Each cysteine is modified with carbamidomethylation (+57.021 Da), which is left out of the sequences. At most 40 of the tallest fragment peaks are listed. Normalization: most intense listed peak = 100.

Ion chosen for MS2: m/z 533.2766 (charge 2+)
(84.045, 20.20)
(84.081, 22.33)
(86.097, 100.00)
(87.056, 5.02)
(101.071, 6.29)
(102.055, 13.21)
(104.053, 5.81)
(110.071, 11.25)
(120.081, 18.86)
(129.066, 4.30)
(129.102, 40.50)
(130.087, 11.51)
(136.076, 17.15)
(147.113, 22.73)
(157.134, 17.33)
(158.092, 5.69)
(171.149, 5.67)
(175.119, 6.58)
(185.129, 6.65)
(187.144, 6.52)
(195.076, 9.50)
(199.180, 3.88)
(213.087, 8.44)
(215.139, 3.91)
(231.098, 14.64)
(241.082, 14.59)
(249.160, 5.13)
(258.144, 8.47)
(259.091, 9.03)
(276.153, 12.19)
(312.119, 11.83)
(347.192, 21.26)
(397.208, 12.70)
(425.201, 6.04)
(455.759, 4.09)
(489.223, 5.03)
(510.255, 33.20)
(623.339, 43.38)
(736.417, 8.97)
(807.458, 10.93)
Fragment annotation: 147.113 y1 +K, 276.153 y2 +E, 347.192 y3 +A, 510.255 y4 +Y, 623.339 y5 +I, 736.417 y6 +I, 807.458 y7 +A, 259.091 b2 +EE, 129.102 y1-H2O, 130.087 y1-NH3, 258.144 y2-H2O, 241.082 b2-H2O, 312.119 b3-H2O, 425.201 b4-H2O, 102.055 a1, 231.098 a2, 157.134 int AI-CO, 185.129 int AI, 84.045 imm(E-H2O), 84.081 imm(K-NH3), 86.097 imm(L/I), 136.076 imm(Y)
Candidate peptides:
#1 EEAIIYAEK (99%)
Modified residues: none
Calculated monoisotopic mass: 1064.5390 Da
Precursor mass error: -0.3 ppm
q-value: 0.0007
Protein: NADH dehydrogenase [ubiquinone] iron-sulfur protein 4, mitochondrial (NEMVEDRAFT_v1g236104, A7SYP5)
Protein's organism: Nematostella vectensis
Measured neutral mass: 1064.539 Da
Order taken from the database: none

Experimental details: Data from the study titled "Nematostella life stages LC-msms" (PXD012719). The material is from Nematostella vectensis. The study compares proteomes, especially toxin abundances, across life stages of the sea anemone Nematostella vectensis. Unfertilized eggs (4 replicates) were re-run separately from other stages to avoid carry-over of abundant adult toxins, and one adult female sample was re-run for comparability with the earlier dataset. The peptides come from proteins digested with trypsin. MS instrument: Q Exactive. Multiply charged fragments may be listed at their singly charged m/z, since the data were charge-deconvoluted.